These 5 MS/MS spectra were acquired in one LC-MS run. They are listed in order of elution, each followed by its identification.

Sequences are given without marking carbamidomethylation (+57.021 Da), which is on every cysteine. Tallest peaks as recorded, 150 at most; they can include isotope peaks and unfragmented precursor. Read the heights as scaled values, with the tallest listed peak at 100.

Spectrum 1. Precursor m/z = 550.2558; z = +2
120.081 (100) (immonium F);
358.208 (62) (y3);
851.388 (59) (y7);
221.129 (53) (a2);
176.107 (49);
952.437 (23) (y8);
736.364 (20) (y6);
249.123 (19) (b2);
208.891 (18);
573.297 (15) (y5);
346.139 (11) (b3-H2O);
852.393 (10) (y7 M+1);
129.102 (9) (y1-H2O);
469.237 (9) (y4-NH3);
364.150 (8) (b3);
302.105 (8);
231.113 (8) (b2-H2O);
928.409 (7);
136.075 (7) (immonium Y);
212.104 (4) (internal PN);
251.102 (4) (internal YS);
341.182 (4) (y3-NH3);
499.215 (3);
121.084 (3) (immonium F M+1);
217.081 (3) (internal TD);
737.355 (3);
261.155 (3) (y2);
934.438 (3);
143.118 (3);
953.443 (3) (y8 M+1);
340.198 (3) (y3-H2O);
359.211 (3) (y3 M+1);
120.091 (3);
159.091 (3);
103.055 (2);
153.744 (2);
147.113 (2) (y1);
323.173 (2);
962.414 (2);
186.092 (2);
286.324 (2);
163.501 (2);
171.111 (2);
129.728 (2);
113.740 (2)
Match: FTDYSQPNK
Chance of being right: 99%
Elemental formula: C49H70N12O17 | Error: -1.0 ppm | Explained intensity: 79%

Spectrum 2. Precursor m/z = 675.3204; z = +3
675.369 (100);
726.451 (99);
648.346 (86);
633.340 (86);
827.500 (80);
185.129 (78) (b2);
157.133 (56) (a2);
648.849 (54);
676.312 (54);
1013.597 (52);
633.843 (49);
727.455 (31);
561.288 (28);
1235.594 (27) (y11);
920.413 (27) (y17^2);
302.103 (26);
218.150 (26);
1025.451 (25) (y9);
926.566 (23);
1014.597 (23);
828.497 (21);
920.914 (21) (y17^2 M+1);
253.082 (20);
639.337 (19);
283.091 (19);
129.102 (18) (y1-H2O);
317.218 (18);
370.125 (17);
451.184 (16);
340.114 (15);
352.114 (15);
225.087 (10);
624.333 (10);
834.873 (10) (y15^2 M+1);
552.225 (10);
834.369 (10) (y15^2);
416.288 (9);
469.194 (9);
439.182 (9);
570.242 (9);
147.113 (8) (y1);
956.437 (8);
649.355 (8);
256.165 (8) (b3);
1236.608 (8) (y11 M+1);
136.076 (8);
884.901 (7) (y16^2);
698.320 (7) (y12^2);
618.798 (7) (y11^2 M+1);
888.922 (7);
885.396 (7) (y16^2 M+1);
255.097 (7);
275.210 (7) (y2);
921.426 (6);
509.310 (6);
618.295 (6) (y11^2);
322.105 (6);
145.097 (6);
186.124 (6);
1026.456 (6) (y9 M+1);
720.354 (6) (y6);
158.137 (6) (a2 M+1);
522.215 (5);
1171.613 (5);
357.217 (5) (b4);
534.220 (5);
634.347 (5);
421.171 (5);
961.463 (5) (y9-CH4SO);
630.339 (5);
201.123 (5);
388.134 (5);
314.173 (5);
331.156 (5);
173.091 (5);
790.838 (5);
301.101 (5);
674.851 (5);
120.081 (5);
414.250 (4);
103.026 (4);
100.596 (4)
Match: IAATSANCPISAM[Oxidation]SNDEKK
Chance of being right: 99%
Elemental formula: C81H138N24O32S2 | Error: +2.1 ppm | Explained intensity: 23% | Protein match: GMP synthase [glutamine-hydrolyzing] (guaA, A0A3S6QRI0)

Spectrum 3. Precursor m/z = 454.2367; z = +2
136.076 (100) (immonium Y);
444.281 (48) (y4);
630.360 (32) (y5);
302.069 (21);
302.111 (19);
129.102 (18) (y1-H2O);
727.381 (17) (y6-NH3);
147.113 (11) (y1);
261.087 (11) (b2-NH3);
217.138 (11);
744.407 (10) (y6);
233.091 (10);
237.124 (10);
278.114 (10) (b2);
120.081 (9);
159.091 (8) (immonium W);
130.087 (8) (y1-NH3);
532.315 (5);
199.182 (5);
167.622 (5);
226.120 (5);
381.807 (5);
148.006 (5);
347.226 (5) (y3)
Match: YNWPSLK
Chance of being right: 99%
Elemental formula: C44H62N10O11 | Error: -1.2 ppm | Explained intensity: 72% | Protein match: Peptide ABC transporter permease (BSQ49_05400, A0A3S6QRY4)

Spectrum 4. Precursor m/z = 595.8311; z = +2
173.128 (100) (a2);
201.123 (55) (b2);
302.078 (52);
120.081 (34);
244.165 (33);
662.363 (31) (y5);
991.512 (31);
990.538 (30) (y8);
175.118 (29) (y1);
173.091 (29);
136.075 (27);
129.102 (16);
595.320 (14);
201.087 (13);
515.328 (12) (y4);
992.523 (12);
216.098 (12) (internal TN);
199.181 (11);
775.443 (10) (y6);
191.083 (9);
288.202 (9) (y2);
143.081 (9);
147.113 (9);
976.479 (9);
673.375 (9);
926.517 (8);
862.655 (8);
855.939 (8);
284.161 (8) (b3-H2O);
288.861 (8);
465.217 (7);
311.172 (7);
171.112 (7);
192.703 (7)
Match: SLTNLM[Oxidation]QVLR
Chance of being right: 99%
Elemental formula: C50H91N15O16S | Error: -1.0 ppm | Explained intensity: 44% | Protein match: MarR family transcriptional regulator (BSQ49_01855, A0A3S6QM88)

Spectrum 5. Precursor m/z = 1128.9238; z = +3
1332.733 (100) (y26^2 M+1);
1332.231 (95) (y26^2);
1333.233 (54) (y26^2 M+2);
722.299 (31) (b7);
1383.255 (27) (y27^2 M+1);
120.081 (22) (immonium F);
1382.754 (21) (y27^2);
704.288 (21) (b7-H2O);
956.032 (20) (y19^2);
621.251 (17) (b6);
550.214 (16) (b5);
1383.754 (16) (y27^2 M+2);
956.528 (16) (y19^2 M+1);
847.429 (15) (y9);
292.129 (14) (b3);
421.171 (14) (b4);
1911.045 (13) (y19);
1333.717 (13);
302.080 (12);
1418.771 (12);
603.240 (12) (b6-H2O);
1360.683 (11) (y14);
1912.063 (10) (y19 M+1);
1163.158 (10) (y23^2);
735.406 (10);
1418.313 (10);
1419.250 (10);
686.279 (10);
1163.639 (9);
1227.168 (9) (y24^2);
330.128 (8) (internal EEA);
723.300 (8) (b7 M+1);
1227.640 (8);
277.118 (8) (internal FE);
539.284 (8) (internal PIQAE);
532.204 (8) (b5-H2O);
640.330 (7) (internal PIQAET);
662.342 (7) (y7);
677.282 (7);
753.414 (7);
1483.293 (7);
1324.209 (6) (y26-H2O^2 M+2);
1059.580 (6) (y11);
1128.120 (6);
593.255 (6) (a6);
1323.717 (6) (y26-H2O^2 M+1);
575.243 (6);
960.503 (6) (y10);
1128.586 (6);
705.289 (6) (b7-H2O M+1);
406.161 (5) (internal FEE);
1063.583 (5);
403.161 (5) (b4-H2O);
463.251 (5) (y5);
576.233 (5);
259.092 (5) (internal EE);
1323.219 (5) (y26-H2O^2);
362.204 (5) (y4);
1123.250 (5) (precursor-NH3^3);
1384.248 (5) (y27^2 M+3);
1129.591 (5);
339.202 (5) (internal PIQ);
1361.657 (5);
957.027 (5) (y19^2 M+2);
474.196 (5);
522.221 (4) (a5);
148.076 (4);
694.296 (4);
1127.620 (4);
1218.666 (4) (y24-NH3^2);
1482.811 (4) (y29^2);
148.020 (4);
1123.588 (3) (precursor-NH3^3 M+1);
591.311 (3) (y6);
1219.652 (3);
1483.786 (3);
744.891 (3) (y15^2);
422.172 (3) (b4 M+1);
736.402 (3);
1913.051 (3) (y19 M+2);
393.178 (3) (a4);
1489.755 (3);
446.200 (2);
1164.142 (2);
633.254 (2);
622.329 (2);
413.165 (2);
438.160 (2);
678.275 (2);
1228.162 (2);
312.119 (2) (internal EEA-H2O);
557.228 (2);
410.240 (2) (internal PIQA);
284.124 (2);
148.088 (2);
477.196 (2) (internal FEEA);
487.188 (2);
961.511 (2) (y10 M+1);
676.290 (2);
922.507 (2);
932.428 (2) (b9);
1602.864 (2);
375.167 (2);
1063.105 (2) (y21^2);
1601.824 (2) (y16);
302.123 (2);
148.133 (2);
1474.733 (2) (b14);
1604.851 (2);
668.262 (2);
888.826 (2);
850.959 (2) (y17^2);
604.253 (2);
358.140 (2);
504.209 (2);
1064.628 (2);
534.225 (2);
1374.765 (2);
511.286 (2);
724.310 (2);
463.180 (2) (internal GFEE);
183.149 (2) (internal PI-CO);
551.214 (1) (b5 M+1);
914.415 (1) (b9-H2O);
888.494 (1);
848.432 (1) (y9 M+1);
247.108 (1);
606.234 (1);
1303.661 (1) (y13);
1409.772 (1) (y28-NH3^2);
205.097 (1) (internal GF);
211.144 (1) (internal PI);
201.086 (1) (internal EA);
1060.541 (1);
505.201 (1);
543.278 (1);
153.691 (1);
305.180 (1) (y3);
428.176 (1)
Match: SGFEEATPIQAETIPLVLKGEDVIGQAQTGTGK
Chance of being right: 99%
Elemental formula: C148H242N38O52 | Error: +1.0 ppm | Explained intensity: 75% | Protein match: DEAD-box ATP-dependent RNA helicase CshA (cshA, A0A3S6QMX9)

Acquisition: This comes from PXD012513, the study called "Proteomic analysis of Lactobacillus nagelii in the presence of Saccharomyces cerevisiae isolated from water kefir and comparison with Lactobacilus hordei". Sample details: organism: Liquorilactobacillus hordei; strain: TMW 1.1822; material: whole culture cells; treatment: none (single culture); time: 10 hour; medium: water kefir medium. The peptides come from proteins digested with trypsin. MS2 spectra: HCD, acquired on Q Exactive HF.